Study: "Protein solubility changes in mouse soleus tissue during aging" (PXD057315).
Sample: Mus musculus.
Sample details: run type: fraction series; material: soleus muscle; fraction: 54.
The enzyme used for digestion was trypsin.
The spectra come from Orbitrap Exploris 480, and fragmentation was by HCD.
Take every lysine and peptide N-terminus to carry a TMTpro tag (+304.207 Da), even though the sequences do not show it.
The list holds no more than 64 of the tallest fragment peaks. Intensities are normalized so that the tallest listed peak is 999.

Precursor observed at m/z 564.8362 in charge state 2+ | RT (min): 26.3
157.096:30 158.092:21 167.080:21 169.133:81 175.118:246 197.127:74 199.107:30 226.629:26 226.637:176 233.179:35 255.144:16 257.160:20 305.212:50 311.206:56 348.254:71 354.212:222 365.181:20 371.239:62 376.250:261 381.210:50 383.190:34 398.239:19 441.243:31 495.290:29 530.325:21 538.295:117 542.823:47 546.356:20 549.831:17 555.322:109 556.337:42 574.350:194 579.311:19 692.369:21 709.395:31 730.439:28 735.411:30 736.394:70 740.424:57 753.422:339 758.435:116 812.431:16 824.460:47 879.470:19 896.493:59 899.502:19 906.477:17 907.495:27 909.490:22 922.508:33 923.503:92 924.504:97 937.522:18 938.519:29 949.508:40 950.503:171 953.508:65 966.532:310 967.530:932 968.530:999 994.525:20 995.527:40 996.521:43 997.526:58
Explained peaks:
m/z 158.092: y1-NH3
m/z 175.118: y1
m/z 257.160: y2-NH3
m/z 305.212: whole tag
m/z 348.254: a1
m/z 354.212: y3-NH3
m/z 371.239: y3
m/z 376.250: b1
m/z 381.210: int PSPV
m/z 383.190: int PTPS
m/z 441.243: y4-NH3
m/z 538.295: y5-NH3
m/z 546.356: a3
m/z 555.322: y5
m/z 556.337: b3-H2O
m/z 574.350: b3
m/z 579.311: int PTPSPV
m/z 730.439: a5
m/z 735.411: y7-H2O
m/z 736.394: y7-NH3
m/z 740.424: b5-H2O
m/z 753.422: y7
m/z 758.435: b5
Proposed peptide: APTPSPVR
Probability: 85%
Not ruled out: another sequence or form [15%]
PTMs: only the fixed ones; Chemical formula: C44[13C]7H86N12[15N]2O14; Precursor mass error: -4.0 ppm; Bond coverage: 4 of 7; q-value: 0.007; Source protein: Titin (Ttn, A2ASS6); Protein's organism: Mus musculus; Order not shown by the fragments: P2-T3, P4-S5, P6-V7